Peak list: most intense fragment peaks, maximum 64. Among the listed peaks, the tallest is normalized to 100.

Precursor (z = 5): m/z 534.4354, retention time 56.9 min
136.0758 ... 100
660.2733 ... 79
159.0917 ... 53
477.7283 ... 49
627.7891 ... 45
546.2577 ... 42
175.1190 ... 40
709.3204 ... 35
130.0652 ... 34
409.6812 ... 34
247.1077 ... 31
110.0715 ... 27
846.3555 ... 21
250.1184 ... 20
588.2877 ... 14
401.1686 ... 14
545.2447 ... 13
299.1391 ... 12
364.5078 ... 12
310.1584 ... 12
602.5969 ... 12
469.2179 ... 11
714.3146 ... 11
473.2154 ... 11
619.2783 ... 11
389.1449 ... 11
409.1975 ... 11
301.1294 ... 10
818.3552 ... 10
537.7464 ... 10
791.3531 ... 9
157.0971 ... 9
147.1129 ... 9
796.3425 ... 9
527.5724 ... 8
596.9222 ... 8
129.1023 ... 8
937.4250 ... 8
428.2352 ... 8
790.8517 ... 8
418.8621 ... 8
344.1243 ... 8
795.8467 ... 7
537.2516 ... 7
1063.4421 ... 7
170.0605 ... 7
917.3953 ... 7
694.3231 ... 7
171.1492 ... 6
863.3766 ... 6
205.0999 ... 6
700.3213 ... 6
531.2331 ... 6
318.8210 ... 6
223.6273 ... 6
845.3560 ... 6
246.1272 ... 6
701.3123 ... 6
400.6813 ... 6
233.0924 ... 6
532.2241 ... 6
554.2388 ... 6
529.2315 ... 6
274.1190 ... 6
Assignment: [Gln->pyro-Glu]-QYNRDWQNYYYHHQQDRDR (prob. 99%)
Formula: C117H154N38O36
Calculated monoisotopic mass: 2667.1388 Da
Precursor mass error: +0.7 ppm
Matched intensity: 69%
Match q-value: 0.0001
Protein: Heterogeneous nuclear ribonucleoprotein U-like protein 2 (Hnrnpul2, Q00PI9)
Precursor neutral mass: 2667.141 Da
Residues the ladder does not order: Q1-N3, Q7-N8, Q14-D16, R17-D18
Labelled peaks:
mz,ion
136.0758,imm. Y
660.2733,b5
159.0917,imm. W
477.7283,y7²⁺
627.7891,y9²⁺
546.2577,y8²⁺
175.1190,y1
709.3204,y10²⁺
247.1077,a2
110.0715,imm. H
846.3555,b6
545.2447,b4
364.5078,y8³⁺
469.2179,y7-NH3²⁺
473.2154,y10³⁺
619.2783,y9-NH3²⁺
389.1449,b3
409.1975,y6²⁺
301.1294,int YH
818.3552,a6
537.7464,y8-NH3²⁺
791.3531,y11²⁺ iso1
527.5724,y11³⁺
937.4250,y7-NH3
428.2352,y3-H2O
790.8517,y11²⁺
418.8621,y9³⁺
537.2516,y8-H2O²⁺
700.3213,y10-H2O²⁺
318.8210,y7³⁺
223.6273,y3²⁺
400.6813,y6-NH3²⁺

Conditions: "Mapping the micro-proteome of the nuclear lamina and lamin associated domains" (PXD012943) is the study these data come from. Organism of origin: Mus musculus. Proteins were cut into peptides with trypsin. The measurements used LTQ Orbitrap as the mass spectrometer and HCD for fragmentation.